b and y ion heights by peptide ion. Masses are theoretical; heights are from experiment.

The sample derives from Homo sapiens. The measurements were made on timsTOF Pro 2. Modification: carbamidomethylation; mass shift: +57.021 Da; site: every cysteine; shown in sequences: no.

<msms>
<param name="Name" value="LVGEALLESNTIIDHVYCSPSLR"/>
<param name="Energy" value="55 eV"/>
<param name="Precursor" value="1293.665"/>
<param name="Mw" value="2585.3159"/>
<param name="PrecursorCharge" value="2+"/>
<msms>
  <pt moz="470.261" RelativeIntensity="999" assignment="b5"/>
  <pt moz="472.288" RelativeIntensity="641" assignment="y4"/>
  <pt moz="559.320" RelativeIntensity="706" assignment="y5"/>
  <pt moz="696.429" RelativeIntensity="367" assignment="b7"/>
  <pt moz="825.472" RelativeIntensity="953" assignment="b8"/>
  <pt moz="882.414" RelativeIntensity="302" assignment="y7"/>
  <pt moz="981.482" RelativeIntensity="678" assignment="y8"/>
</msms>
</msms>

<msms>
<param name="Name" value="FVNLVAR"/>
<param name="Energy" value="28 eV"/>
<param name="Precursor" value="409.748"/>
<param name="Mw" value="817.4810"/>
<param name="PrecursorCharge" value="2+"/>
<msms>
  <pt moz="345.224" RelativeIntensity="379" assignment="y3"/>
  <pt moz="458.309" RelativeIntensity="652" assignment="y4"/>
  <pt moz="572.352" RelativeIntensity="323" assignment="y5"/>
  <pt moz="573.340" RelativeIntensity="391" assignment="b5"/>
  <pt moz="671.420" RelativeIntensity="999" assignment="y6"/>
</msms>
</msms>

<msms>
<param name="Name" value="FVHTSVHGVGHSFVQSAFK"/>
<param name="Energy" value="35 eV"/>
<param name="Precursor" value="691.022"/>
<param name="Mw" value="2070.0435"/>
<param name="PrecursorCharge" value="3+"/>
<msms>
  <pt moz="384.203" RelativeIntensity="392" assignment="b3"/>
  <pt moz="433.219" RelativeIntensity="619" assignment="b8 2+"/>
  <pt moz="452.250" RelativeIntensity="363" assignment="y4"/>
  <pt moz="485.251" RelativeIntensity="636" assignment="b4"/>
  <pt moz="511.264" RelativeIntensity="999" assignment="b10 2+"/>
  <pt moz="525.772" RelativeIntensity="500" assignment="y9 2+"/>
  <pt moz="554.283" RelativeIntensity="642" assignment="y10 2+"/>
  <pt moz="579.794" RelativeIntensity="446" assignment="b11 2+"/>
  <pt moz="580.309" RelativeIntensity="440" assignment="y5"/>
  <pt moz="623.310" RelativeIntensity="589" assignment="b12 2+"/>
  <pt moz="632.328" RelativeIntensity="690" assignment="y12 2+"/>
  <pt moz="671.351" RelativeIntensity="518" assignment="b6"/>
  <pt moz="679.377" RelativeIntensity="375" assignment="y6"/>
  <pt moz="696.844" RelativeIntensity="553" assignment="b13 2+"/>
  <pt moz="700.857" RelativeIntensity="696" assignment="y13 2+"/>
  <pt moz="746.378" RelativeIntensity="458" assignment="b14 2+"/>
  <pt moz="750.391" RelativeIntensity="535" assignment="y14 2+"/>
  <pt moz="793.907" RelativeIntensity="375" assignment="y15 2+"/>
  <pt moz="808.410" RelativeIntensity="630" assignment="b7"/>
  <pt moz="826.446" RelativeIntensity="464" assignment="y7"/>
  <pt moz="844.431" RelativeIntensity="708" assignment="y16 2+"/>
  <pt moz="865.432" RelativeIntensity="482" assignment="b8"/>
  <pt moz="889.442" RelativeIntensity="369" assignment="b17 2+"/>
  <pt moz="912.961" RelativeIntensity="339" assignment="y17 2+"/>
  <pt moz="913.478" RelativeIntensity="476" assignment="y8"/>
  <pt moz="962.495" RelativeIntensity="375" assignment="y18 2+"/>
  <pt moz="964.500" RelativeIntensity="256" assignment="b9"/>
  <pt moz="1021.521" RelativeIntensity="303" assignment="b10"/>
  <pt moz="1050.537" RelativeIntensity="214" assignment="y9"/>
  <pt moz="1107.558" RelativeIntensity="268" assignment="y10"/>
  <pt moz="1158.580" RelativeIntensity="500" assignment="b11"/>
  <pt moz="1206.627" RelativeIntensity="208" assignment="y11"/>
  <pt moz="1263.648" RelativeIntensity="125" assignment="y12"/>
</msms>
</msms>

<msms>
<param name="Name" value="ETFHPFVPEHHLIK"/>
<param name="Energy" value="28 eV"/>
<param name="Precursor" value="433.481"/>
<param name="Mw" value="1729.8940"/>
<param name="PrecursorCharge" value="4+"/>
<msms>
  <pt moz="260.197" RelativeIntensity="396" assignment="y2"/>
  <pt moz="373.281" RelativeIntensity="999" assignment="y3"/>
  <pt moz="388.724" RelativeIntensity="814" assignment="y6 2+"/>
  <pt moz="437.251" RelativeIntensity="650" assignment="y7 2+"/>
  <pt moz="486.785" RelativeIntensity="518" assignment="y8 2+"/>
  <pt moz="510.340" RelativeIntensity="201" assignment="y4"/>
  <pt moz="612.278" RelativeIntensity="48" assignment="b5"/>
  <pt moz="647.399" RelativeIntensity="227" assignment="y5"/>
  <pt moz="776.441" RelativeIntensity="180" assignment="y6"/>
  <pt moz="858.414" RelativeIntensity="322" assignment="b7"/>
  <pt moz="873.494" RelativeIntensity="174" assignment="y7"/>
  <pt moz="972.562" RelativeIntensity="428" assignment="y8"/>
  <pt moz="1084.510" RelativeIntensity="169" assignment="b9"/>
  <pt moz="1119.631" RelativeIntensity="465" assignment="y9"/>
</msms>
</msms>

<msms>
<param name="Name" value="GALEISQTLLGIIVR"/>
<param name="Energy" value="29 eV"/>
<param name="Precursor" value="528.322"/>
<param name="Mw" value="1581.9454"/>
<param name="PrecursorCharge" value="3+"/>
<msms>
  <pt moz="371.193" RelativeIntensity="956" assignment="b4"/>
  <pt moz="387.271" RelativeIntensity="791" assignment="y3"/>
  <pt moz="484.277" RelativeIntensity="747" assignment="b5"/>
  <pt moz="500.355" RelativeIntensity="834" assignment="y4"/>
  <pt moz="557.377" RelativeIntensity="895" assignment="y5"/>
  <pt moz="571.309" RelativeIntensity="460" assignment="b6"/>
  <pt moz="670.461" RelativeIntensity="999" assignment="y6"/>
  <pt moz="783.545" RelativeIntensity="695" assignment="y7"/>
  <pt moz="800.415" RelativeIntensity="348" assignment="b8"/>
  <pt moz="884.593" RelativeIntensity="625" assignment="y8"/>
  <pt moz="1012.651" RelativeIntensity="87" assignment="y9"/>
</msms>
</msms>

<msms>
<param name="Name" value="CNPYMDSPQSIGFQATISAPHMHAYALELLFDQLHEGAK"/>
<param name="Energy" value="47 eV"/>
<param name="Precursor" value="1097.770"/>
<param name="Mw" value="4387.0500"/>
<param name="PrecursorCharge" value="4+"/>
<msms>
  <pt moz="275.081" RelativeIntensity="723" assignment="b2"/>
  <pt moz="275.171" RelativeIntensity="870" assignment="y3"/>
  <pt moz="404.214" RelativeIntensity="431" assignment="y4"/>
  <pt moz="535.197" RelativeIntensity="422" assignment="b4"/>
  <pt moz="541.273" RelativeIntensity="974" assignment="y5"/>
  <pt moz="579.301" RelativeIntensity="999" assignment="y10 2+"/>
  <pt moz="654.357" RelativeIntensity="698" assignment="y6"/>
  <pt moz="666.237" RelativeIntensity="948" assignment="b5"/>
  <pt moz="700.364" RelativeIntensity="508" assignment="y12 2+"/>
  <pt moz="781.264" RelativeIntensity="517" assignment="b6"/>
  <pt moz="782.416" RelativeIntensity="741" assignment="y7"/>
  <pt moz="792.425" RelativeIntensity="827" assignment="y14 2+"/>
  <pt moz="868.296" RelativeIntensity="646" assignment="b7"/>
  <pt moz="897.442" RelativeIntensity="284" assignment="y8"/>
  <pt moz="965.349" RelativeIntensity="680" assignment="b8"/>
  <pt moz="1044.511" RelativeIntensity="879" assignment="y9"/>
  <pt moz="1093.408" RelativeIntensity="353" assignment="b9"/>
  <pt moz="1157.595" RelativeIntensity="525" assignment="y10"/>
  <pt moz="1160.581" RelativeIntensity="543" assignment="y20 2+"/>
  <pt moz="1180.440" RelativeIntensity="569" assignment="b10"/>
  <pt moz="1196.099" RelativeIntensity="525" assignment="y21 2+"/>
  <pt moz="1239.615" RelativeIntensity="956" assignment="y22 2+"/>
  <pt moz="1270.679" RelativeIntensity="396" assignment="y11"/>
  <pt moz="1293.524" RelativeIntensity="172" assignment="b11"/>
  <pt moz="1296.157" RelativeIntensity="612" assignment="y23 2+"/>
  <pt moz="1346.681" RelativeIntensity="396" assignment="y24 2+"/>
  <pt moz="1382.200" RelativeIntensity="810" assignment="y25 2+"/>
  <pt moz="1446.229" RelativeIntensity="577" assignment="y26 2+"/>
  <pt moz="1519.763" RelativeIntensity="396" assignment="y27 2+"/>
  <pt moz="1672.781" RelativeIntensity="500" assignment="b30 2+"/>
</msms>
</msms>

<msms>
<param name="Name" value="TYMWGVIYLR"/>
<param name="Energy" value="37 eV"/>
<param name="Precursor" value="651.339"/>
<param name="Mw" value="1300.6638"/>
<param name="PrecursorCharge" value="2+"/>
<msms>
  <pt moz="265.118" RelativeIntensity="263" assignment="b2"/>
  <pt moz="288.203" RelativeIntensity="233" assignment="y2"/>
  <pt moz="396.159" RelativeIntensity="152" assignment="b3"/>
  <pt moz="451.266" RelativeIntensity="460" assignment="y3"/>
  <pt moz="564.350" RelativeIntensity="259" assignment="y4"/>
  <pt moz="582.238" RelativeIntensity="100" assignment="b4"/>
  <pt moz="639.260" RelativeIntensity="166" assignment="b5"/>
  <pt moz="663.419" RelativeIntensity="244" assignment="y5"/>
  <pt moz="720.440" RelativeIntensity="978" assignment="y6"/>
  <pt moz="738.328" RelativeIntensity="154" assignment="b6"/>
  <pt moz="851.412" RelativeIntensity="247" assignment="b7"/>
  <pt moz="906.520" RelativeIntensity="999" assignment="y7"/>
  <pt moz="1037.560" RelativeIntensity="610" assignment="y8"/>
  <pt moz="1200.623" RelativeIntensity="21" assignment="y9"/>
</msms>
</msms>

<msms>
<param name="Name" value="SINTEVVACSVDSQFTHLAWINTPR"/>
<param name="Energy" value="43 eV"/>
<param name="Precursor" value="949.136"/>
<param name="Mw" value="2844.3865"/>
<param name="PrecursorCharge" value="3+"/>
<msms>
  <pt moz="315.166" RelativeIntensity="322" assignment="b3"/>
  <pt moz="373.219" RelativeIntensity="313" assignment="y3"/>
  <pt moz="416.214" RelativeIntensity="455" assignment="b4"/>
  <pt moz="429.235" RelativeIntensity="275" assignment="y7 2+"/>
  <pt moz="487.262" RelativeIntensity="331" assignment="y4"/>
  <pt moz="545.257" RelativeIntensity="854" assignment="b5"/>
  <pt moz="554.307" RelativeIntensity="322" assignment="y9 2+"/>
  <pt moz="600.346" RelativeIntensity="216" assignment="y5"/>
  <pt moz="644.325" RelativeIntensity="556" assignment="b6"/>
  <pt moz="678.365" RelativeIntensity="319" assignment="y11 2+"/>
  <pt moz="743.393" RelativeIntensity="597" assignment="b7"/>
  <pt moz="785.910" RelativeIntensity="420" assignment="y13 2+"/>
  <pt moz="786.426" RelativeIntensity="163" assignment="y6"/>
  <pt moz="814.430" RelativeIntensity="408" assignment="b8"/>
  <pt moz="843.423" RelativeIntensity="228" assignment="y14 2+"/>
  <pt moz="857.463" RelativeIntensity="260" assignment="y7"/>
  <pt moz="892.958" RelativeIntensity="160" assignment="y15 2+"/>
  <pt moz="936.474" RelativeIntensity="482" assignment="y16 2+"/>
  <pt moz="938.431" RelativeIntensity="266" assignment="b17 2+"/>
  <pt moz="970.547" RelativeIntensity="151" assignment="y8"/>
  <pt moz="974.461" RelativeIntensity="204" assignment="b9"/>
  <pt moz="1016.489" RelativeIntensity="535" assignment="y17 2+"/>
  <pt moz="1030.491" RelativeIntensity="319" assignment="b19 2+"/>
  <pt moz="1052.007" RelativeIntensity="999" assignment="y18 2+"/>
  <pt moz="1101.542" RelativeIntensity="695" assignment="y19 2+"/>
  <pt moz="1107.606" RelativeIntensity="219" assignment="y9"/>
  <pt moz="1151.076" RelativeIntensity="866" assignment="y20 2+"/>
  <pt moz="1208.653" RelativeIntensity="168" assignment="y10"/>
  <pt moz="1215.597" RelativeIntensity="594" assignment="y21 2+"/>
  <pt moz="1237.094" RelativeIntensity="364" assignment="b22 2+"/>
  <pt moz="1266.121" RelativeIntensity="313" assignment="y22 2+"/>
  <pt moz="1323.142" RelativeIntensity="139" assignment="y23 2+"/>
  <pt moz="1355.722" RelativeIntensity="207" assignment="y11"/>
</msms>
</msms>

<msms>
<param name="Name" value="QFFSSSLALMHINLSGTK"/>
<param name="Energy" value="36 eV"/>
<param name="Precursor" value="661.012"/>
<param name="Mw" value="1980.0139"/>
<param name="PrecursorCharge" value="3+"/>
<msms>
  <pt moz="248.160" RelativeIntensity="235" assignment="y2"/>
  <pt moz="276.134" RelativeIntensity="192" assignment="b2"/>
  <pt moz="305.182" RelativeIntensity="174" assignment="y3"/>
  <pt moz="392.214" RelativeIntensity="323" assignment="y4"/>
  <pt moz="423.203" RelativeIntensity="292" assignment="b3"/>
  <pt moz="435.246" RelativeIntensity="487" assignment="y8 2+"/>
  <pt moz="500.766" RelativeIntensity="286" assignment="y9 2+"/>
  <pt moz="505.298" RelativeIntensity="171" assignment="y5"/>
  <pt moz="510.235" RelativeIntensity="137" assignment="b4"/>
  <pt moz="557.308" RelativeIntensity="241" assignment="y10 2+"/>
  <pt moz="592.826" RelativeIntensity="210" assignment="y11 2+"/>
  <pt moz="597.267" RelativeIntensity="122" assignment="b5"/>
  <pt moz="619.341" RelativeIntensity="573" assignment="y6"/>
  <pt moz="649.368" RelativeIntensity="271" assignment="y12 2+"/>
  <pt moz="681.847" RelativeIntensity="563" assignment="b12 2+"/>
  <pt moz="692.884" RelativeIntensity="695" assignment="y13 2+"/>
  <pt moz="732.425" RelativeIntensity="539" assignment="y7"/>
  <pt moz="736.401" RelativeIntensity="408" assignment="y14 2+"/>
  <pt moz="779.917" RelativeIntensity="801" assignment="y15 2+"/>
  <pt moz="797.383" RelativeIntensity="125" assignment="b7"/>
  <pt moz="853.451" RelativeIntensity="999" assignment="y16 2+"/>
  <pt moz="868.420" RelativeIntensity="27" assignment="b8"/>
  <pt moz="869.484" RelativeIntensity="551" assignment="y8"/>
  <pt moz="926.985" RelativeIntensity="262" assignment="y17 2+"/>
  <pt moz="981.504" RelativeIntensity="165" assignment="b9"/>
  <pt moz="1000.524" RelativeIntensity="274" assignment="y9"/>
  <pt moz="1113.609" RelativeIntensity="244" assignment="y10"/>
  <pt moz="1184.646" RelativeIntensity="128" assignment="y11"/>
  <pt moz="1297.730" RelativeIntensity="146" assignment="y12"/>
</msms>
</msms>

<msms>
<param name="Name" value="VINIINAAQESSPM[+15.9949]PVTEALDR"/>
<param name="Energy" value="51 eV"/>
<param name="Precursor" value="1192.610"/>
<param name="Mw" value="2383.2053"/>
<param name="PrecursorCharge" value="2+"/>
<msms>
  <pt moz="553.371" RelativeIntensity="999" assignment="b5"/>
  <pt moz="738.451" RelativeIntensity="461" assignment="b7"/>
  <pt moz="809.488" RelativeIntensity="461" assignment="b8"/>
  <pt moz="900.479" RelativeIntensity="658" assignment="y8"/>
  <pt moz="937.547" RelativeIntensity="555" assignment="b9"/>
  <pt moz="1066.589" RelativeIntensity="512" assignment="b10"/>
  <pt moz="1144.567" RelativeIntensity="367" assignment="y10"/>
  <pt moz="1231.599" RelativeIntensity="623" assignment="y11"/>
  <pt moz="1447.673" RelativeIntensity="623" assignment="y13"/>
  <pt moz="1484.741" RelativeIntensity="350" assignment="b14"/>
  <pt moz="1575.732" RelativeIntensity="376" assignment="y14"/>
</msms>
</msms>

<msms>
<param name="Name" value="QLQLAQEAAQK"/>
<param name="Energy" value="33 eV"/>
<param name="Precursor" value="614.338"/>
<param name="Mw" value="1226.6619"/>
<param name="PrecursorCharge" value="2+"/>
<msms>
  <pt moz="346.208" RelativeIntensity="643" assignment="y3"/>
  <pt moz="370.208" RelativeIntensity="531" assignment="b3"/>
  <pt moz="417.246" RelativeIntensity="406" assignment="y4"/>
  <pt moz="483.293" RelativeIntensity="350" assignment="b4"/>
  <pt moz="546.288" RelativeIntensity="531" assignment="y5"/>
  <pt moz="554.330" RelativeIntensity="337" assignment="b5"/>
  <pt moz="674.347" RelativeIntensity="999" assignment="y6"/>
  <pt moz="682.388" RelativeIntensity="356" assignment="b6"/>
  <pt moz="745.384" RelativeIntensity="812" assignment="y7"/>
  <pt moz="858.468" RelativeIntensity="731" assignment="y8"/>
  <pt moz="986.527" RelativeIntensity="387" assignment="y9"/>
  <pt moz="1099.611" RelativeIntensity="431" assignment="y10"/>
</msms>
</msms>

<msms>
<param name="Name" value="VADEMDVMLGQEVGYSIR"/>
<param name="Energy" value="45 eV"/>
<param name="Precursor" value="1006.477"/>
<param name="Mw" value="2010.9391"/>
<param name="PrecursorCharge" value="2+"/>
<msms>
  <pt moz="286.140" RelativeIntensity="253" assignment="b3"/>
  <pt moz="375.235" RelativeIntensity="261" assignment="y3"/>
  <pt moz="415.182" RelativeIntensity="191" assignment="b4"/>
  <pt moz="538.298" RelativeIntensity="199" assignment="y4"/>
  <pt moz="546.223" RelativeIntensity="163" assignment="b5"/>
  <pt moz="595.320" RelativeIntensity="417" assignment="y5"/>
  <pt moz="661.250" RelativeIntensity="999" assignment="b6"/>
  <pt moz="694.388" RelativeIntensity="180" assignment="y6"/>
  <pt moz="760.318" RelativeIntensity="338" assignment="b7"/>
  <pt moz="823.431" RelativeIntensity="264" assignment="y7"/>
  <pt moz="891.359" RelativeIntensity="310" assignment="b8"/>
  <pt moz="951.489" RelativeIntensity="182" assignment="y8"/>
  <pt moz="1004.443" RelativeIntensity="231" assignment="b9"/>
  <pt moz="1008.511" RelativeIntensity="531" assignment="y9"/>
  <pt moz="1061.464" RelativeIntensity="144" assignment="b10"/>
  <pt moz="1121.595" RelativeIntensity="267" assignment="y10"/>
  <pt moz="1189.523" RelativeIntensity="199" assignment="b11"/>
  <pt moz="1252.635" RelativeIntensity="161" assignment="y11"/>
  <pt moz="1318.565" RelativeIntensity="136" assignment="b12"/>
  <pt moz="1351.704" RelativeIntensity="223" assignment="y12"/>
  <pt moz="1417.634" RelativeIntensity="180" assignment="b13"/>
  <pt moz="1466.731" RelativeIntensity="169" assignment="y13"/>
  <pt moz="1597.771" RelativeIntensity="82" assignment="y14"/>
  <pt moz="1637.719" RelativeIntensity="71" assignment="b15"/>
</msms>
</msms>

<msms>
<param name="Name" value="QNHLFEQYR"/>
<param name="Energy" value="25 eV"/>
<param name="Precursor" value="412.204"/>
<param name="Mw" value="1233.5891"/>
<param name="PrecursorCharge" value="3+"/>
<msms>
  <pt moz="338.182" RelativeIntensity="214" assignment="y2"/>
  <pt moz="380.168" RelativeIntensity="244" assignment="b3"/>
  <pt moz="449.214" RelativeIntensity="137" assignment="b7 2+"/>
  <pt moz="466.241" RelativeIntensity="309" assignment="y3"/>
  <pt moz="493.252" RelativeIntensity="214" assignment="b4"/>
  <pt moz="496.751" RelativeIntensity="233" assignment="y7 2+"/>
  <pt moz="553.773" RelativeIntensity="222" assignment="y8 2+"/>
  <pt moz="595.283" RelativeIntensity="999" assignment="y4"/>
  <pt moz="640.320" RelativeIntensity="194" assignment="b5"/>
  <pt moz="742.352" RelativeIntensity="241" assignment="y5"/>
  <pt moz="769.363" RelativeIntensity="126" assignment="b6"/>
  <pt moz="855.436" RelativeIntensity="93" assignment="y6"/>
</msms>
</msms>

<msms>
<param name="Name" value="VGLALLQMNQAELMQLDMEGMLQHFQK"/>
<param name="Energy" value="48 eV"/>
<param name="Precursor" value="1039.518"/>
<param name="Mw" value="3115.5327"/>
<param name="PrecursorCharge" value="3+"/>
<msms>
  <pt moz="341.218" RelativeIntensity="378" assignment="b4"/>
  <pt moz="422.240" RelativeIntensity="433" assignment="y3"/>
  <pt moz="454.302" RelativeIntensity="393" assignment="b5"/>
  <pt moz="466.245" RelativeIntensity="999" assignment="y7 2+"/>
  <pt moz="559.277" RelativeIntensity="732" assignment="y9 2+"/>
  <pt moz="559.299" RelativeIntensity="952" assignment="y4"/>
  <pt moz="567.386" RelativeIntensity="354" assignment="b6"/>
  <pt moz="624.797" RelativeIntensity="566" assignment="y10 2+"/>
  <pt moz="682.310" RelativeIntensity="629" assignment="y11 2+"/>
  <pt moz="687.357" RelativeIntensity="307" assignment="y5"/>
  <pt moz="695.445" RelativeIntensity="275" assignment="b7"/>
  <pt moz="800.441" RelativeIntensity="401" assignment="y6"/>
  <pt moz="826.486" RelativeIntensity="653" assignment="b8"/>
  <pt moz="988.503" RelativeIntensity="629" assignment="y8"/>
  <pt moz="989.465" RelativeIntensity="535" assignment="y16 2+"/>
  <pt moz="1068.587" RelativeIntensity="952" assignment="b10"/>
  <pt moz="1117.546" RelativeIntensity="283" assignment="y9"/>
  <pt moz="1139.624" RelativeIntensity="291" assignment="b11"/>
  <pt moz="1146.035" RelativeIntensity="425" assignment="y19 2+"/>
  <pt moz="1211.555" RelativeIntensity="913" assignment="y20 2+"/>
  <pt moz="1248.586" RelativeIntensity="79" assignment="y10"/>
  <pt moz="1268.667" RelativeIntensity="173" assignment="b12"/>
  <pt moz="1275.584" RelativeIntensity="378" assignment="y21 2+"/>
  <pt moz="1388.668" RelativeIntensity="511" assignment="y23 2+"/>
  <pt moz="1421.692" RelativeIntensity="519" assignment="b25 2+"/>
  <pt moz="1476.697" RelativeIntensity="268" assignment="y12"/>
  <pt moz="1485.721" RelativeIntensity="71" assignment="b26 2+"/>
</msms>
</msms>